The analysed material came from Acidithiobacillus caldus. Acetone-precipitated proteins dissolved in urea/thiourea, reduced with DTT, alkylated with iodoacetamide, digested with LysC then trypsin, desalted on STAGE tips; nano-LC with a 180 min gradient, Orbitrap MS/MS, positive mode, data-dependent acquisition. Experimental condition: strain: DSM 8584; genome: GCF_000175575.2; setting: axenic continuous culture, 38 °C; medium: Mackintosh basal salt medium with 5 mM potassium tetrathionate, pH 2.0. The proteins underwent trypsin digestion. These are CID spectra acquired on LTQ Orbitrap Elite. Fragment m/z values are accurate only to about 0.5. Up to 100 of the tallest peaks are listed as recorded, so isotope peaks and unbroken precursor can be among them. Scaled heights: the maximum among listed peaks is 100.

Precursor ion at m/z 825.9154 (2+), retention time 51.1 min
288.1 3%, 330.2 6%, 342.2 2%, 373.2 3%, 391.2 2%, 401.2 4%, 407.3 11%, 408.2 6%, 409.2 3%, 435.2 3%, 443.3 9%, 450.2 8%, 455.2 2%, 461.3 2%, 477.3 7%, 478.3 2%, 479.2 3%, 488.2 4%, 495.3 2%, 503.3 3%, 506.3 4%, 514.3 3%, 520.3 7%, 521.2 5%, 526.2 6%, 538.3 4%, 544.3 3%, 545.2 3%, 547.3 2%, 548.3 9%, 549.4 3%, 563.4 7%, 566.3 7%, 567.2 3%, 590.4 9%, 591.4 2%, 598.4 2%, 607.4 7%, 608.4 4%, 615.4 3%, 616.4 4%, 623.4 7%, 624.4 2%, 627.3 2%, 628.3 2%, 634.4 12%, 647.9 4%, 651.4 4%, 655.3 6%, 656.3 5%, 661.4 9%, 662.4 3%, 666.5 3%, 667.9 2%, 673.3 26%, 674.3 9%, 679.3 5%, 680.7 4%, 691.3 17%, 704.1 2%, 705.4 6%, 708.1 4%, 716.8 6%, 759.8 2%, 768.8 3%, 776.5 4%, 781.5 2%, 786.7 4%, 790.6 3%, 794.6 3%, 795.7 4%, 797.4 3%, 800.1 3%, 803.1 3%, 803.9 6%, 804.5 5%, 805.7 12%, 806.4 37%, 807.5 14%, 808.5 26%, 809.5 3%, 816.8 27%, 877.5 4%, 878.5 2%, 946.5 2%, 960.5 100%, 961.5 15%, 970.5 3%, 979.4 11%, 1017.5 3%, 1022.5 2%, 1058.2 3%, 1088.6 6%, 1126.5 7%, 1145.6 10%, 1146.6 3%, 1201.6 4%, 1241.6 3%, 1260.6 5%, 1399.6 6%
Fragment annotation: 373.2 [b4-H2O+]; 391.2 [b4+]; 450.2 [y4+]; 488.2 [b5-H2O+]; 506.3 [b5+]; 563.4 [y5+]; 616.4 [y6-H2O+]; 634.4 [y6+]; 673.3 [b7-H2O+]; 691.3 [b7+]; 705.4 [y7+]; 776.5 [y8+]; 816.8 [parent-H2O++]; 946.5 [b10+]; 960.5 [y10+]; 961.5 [y10+ isotope]; 1017.5 [b11+]; 1145.6 [y12+]; 1146.6 [y12+ isotope]; 1201.6 [b13+]; 1241.6 [b14-NH3+]; 1260.6 [y13+]
Best hit: AFTADGQPSAAALGFAR
Confidence in the match: very strong
Alternative assignments: none
PTMs: none | Chemical formula: C73H111N21O23 | Calculated monoisotopic mass: 1649.8162 Da | Precursor error: +0.0 ppm | Cleavages seen: 8 of 16 | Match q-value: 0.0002 | From protein: Glycine--tRNA ligase beta subunit (glyS, A0A1E7YKV2) | Residues the ladder does not order: A1-A4, G6-Q7, P8-S9, G14-R17